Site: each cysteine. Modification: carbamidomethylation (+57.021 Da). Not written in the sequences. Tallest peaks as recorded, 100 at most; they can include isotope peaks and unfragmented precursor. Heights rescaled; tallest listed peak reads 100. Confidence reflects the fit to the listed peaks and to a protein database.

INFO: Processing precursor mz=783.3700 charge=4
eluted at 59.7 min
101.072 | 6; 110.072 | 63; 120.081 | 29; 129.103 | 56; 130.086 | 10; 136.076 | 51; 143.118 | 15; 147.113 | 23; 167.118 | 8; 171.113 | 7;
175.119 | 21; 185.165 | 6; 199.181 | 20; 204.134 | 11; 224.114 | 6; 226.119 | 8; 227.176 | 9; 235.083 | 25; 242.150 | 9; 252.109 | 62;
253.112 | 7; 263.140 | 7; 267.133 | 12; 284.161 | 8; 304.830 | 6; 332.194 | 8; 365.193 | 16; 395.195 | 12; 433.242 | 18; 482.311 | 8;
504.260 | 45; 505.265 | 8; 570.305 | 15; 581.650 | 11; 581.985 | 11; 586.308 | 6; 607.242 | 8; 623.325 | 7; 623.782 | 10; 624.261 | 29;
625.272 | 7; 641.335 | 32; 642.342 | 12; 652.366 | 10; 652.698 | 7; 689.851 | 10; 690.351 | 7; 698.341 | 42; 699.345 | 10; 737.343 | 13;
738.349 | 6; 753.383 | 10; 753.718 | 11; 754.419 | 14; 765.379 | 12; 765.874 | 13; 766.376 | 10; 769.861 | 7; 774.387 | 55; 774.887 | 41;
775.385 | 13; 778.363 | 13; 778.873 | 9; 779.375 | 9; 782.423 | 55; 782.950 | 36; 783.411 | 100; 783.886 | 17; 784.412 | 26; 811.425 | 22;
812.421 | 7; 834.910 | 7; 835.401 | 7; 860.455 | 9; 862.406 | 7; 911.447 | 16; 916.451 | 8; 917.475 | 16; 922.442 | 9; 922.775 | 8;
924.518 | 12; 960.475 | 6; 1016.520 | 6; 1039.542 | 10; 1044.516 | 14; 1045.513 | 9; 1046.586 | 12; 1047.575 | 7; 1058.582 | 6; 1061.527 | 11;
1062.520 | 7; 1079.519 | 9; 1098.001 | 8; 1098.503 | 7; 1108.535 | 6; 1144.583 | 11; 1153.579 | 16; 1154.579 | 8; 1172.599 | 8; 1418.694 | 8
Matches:
- HLGSYECKLCLTLHNNEGSYLAHTQGK	90%
Error: -8.0 ppm
Share of listed intensity explained: 27%
Cleavages seen: 12 of 26
Protein's organism: Homo sapiens
Ions assigned: Imm-H 110.072 | y1-H2O 129.103 | Imm-Y 136.076 | y6 641.335 | y1 147.113 | y4 433.242 | int. LHN 365.193 | y8 917.475 | y5 570.305 | y7 754.419 | y10-NH3 1044.516 | y14^2 778.363 | y6 M+1 642.342 | y2 204.134 | y10 1061.527 | y1-NH3 130.086 | y10-NH3 M+1 1045.513 | y3 332.194 | y13 1418.694 | y15^2 834.910 | y6-H2O 623.325 | y14-NH3^2 769.861 | Imm-Q 101.072

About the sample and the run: The sample was prepared from Homo sapiens. Ion dissociation was performed by HCD.